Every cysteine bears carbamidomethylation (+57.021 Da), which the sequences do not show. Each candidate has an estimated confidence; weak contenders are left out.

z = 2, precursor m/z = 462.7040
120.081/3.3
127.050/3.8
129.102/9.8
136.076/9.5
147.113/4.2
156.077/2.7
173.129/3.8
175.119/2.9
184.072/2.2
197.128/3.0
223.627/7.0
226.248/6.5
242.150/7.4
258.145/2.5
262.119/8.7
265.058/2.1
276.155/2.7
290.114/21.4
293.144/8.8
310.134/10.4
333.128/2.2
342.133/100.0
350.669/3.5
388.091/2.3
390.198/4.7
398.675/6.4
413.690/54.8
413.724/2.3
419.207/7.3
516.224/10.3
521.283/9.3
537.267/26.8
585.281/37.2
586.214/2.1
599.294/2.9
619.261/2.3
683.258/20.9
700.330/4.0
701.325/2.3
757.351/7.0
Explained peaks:
mz,ion
175.119,y1
419.207,y3
683.258,y5
342.133,y5 2+
398.675,y6 2+
242.150,b3
585.281,y5-H3PO4
619.261,y5-CH4SO
293.144,y5-H3PO4 2+
310.134,y5-CH4SO 2+
333.128,y5-H2O 2+
265.058,internal PS[Phospho]
Likeliest peptide: AGLPS[Phospho]PM[Oxidation]R
Certainty: 99%
PTMs: phosphorylation on S5 and oxidation on M7
Calculated mass: 923.3936 Da
Cleavages seen: 4 of 7
Neutral mass: 923.393 Da

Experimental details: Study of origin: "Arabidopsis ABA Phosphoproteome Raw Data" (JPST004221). organism=Arabidopsis thaliana. The sample: strain: Col-0; genotype: wild type; material: shoot; treatment: abscisic acid (ABA); dose: 50 µM; time: 90 min; extract: phosphopeptide enrichment (HAMMOC). For digestion, trypsin was used. Fragment spectra were generated by HCD and measured on Q Exactive.